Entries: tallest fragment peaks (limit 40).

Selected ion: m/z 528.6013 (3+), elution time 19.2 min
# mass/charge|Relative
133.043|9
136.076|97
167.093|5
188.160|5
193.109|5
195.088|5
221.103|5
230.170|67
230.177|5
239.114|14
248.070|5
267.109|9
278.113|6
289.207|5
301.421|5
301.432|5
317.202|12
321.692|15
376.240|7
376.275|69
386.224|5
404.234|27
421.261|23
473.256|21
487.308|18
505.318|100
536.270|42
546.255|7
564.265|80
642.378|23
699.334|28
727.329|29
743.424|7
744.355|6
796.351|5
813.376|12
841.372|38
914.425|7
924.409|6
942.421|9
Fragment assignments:
376.275 y1
505.318 y2
642.378 y3
321.692 y3^2+
743.424 y4
317.202 b1
404.234 b2
564.265 b3
727.329 b4
841.372 b5
942.421 b6
487.308 y2-H2O
386.224 b2-H2O
546.255 b3-H2O
924.409 b6-H2O
289.207 a1
376.240 a2
536.270 a3
699.334 a4
813.376 a5
914.425 a6
221.103 internal TH-H2O
239.114 internal TH
248.070 internal SC[Carbamidomethyl]
267.109 internal HE
278.113 internal YN
133.043 imm. C(cam)
136.076 imm. Y
230.170 intact tag
Best match: [TMT6plex]-SSC[Carbamidomethyl]YNTHEK[TMT6plex], 0.99
Error: +0.3 ppm
Share of listed intensity explained: 89%
Backbone bonds with an ion: 8 of 8
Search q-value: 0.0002
Measured neutral mass: 1582.782 Da

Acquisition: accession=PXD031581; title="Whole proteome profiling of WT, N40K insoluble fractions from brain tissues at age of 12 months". The specimen is from Mus musculus. The sample: run type: fraction series; material: hippocampus; time: 12 months of age; extract: RIPA-insoluble fraction (8 M urea, 2% SDS); tmt mix: wild type and N40K transgenic; fraction: 36. The digestion used trypsin. MS instrument: Q Exactive HF | fragmentation: HCD.